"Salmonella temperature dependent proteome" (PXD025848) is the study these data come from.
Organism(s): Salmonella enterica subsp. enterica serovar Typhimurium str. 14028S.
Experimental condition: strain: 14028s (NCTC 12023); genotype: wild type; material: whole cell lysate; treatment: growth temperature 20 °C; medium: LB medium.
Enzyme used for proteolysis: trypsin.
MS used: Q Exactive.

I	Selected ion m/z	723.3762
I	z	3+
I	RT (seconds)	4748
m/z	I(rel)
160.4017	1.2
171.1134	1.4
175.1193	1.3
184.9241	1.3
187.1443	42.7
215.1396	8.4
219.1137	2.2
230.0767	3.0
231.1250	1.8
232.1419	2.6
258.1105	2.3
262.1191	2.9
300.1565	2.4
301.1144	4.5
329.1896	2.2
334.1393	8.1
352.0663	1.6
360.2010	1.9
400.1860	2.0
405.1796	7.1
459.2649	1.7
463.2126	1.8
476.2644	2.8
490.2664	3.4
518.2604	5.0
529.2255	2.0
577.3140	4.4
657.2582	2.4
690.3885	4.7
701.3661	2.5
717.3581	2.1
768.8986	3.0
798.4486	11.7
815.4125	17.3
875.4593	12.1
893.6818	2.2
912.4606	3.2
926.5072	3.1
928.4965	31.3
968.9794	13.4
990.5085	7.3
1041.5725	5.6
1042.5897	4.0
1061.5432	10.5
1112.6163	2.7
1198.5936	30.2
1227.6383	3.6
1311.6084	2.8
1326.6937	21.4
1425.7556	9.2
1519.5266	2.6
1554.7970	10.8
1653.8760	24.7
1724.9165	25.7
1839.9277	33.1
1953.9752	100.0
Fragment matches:
- AV internal, 171.1134
- y1, 175.1193
- a2, 187.1443
- b2, 215.1396
- ND internal, 230.0767
- AVE internal, 300.1565
- NDA internal, 301.1144
- y3, 329.1896
- NDAV internal, 400.1860
- y4, 476.2644
- y5, 577.3140
- y6, 690.3885
- precursor-H2O+++, 717.3581
- y14-H2O++, 768.8986
- y8, 875.4593
- y18-NH3++, 968.9794
- y9, 990.5085
- y10, 1061.5432
- y11, 1198.5936
- y12, 1326.6937
- y13, 1425.7556
- y14, 1554.7970
- y15, 1653.8760
- y16, 1724.9165
- b17, 1839.9277
- y18, 1953.9752
Potential peptides:
1. TLNDAVEVKHADNALTFGPR, probability 0.99
Modified residues: none; Precursor error: +2.1 ppm; Intensity explained: 73%; Bonds covered: 15 of 19; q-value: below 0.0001; Observed mass: 2167.107 Da; Order not shown by the fragments: T1-L2, N3-D4, N13-A14, G18-P19
Apparently also in the isolation window: FADAIINNQVQGR (2+), giving b2 219.1137, y2 232.1419, b3 334.1393, y3 360.2010, b4 405.1796, y4 459.2649, b5 518.2604, y6 701.3661, y7 815.4125, y8 928.4965, y10 1112.6163, y11 1227.6383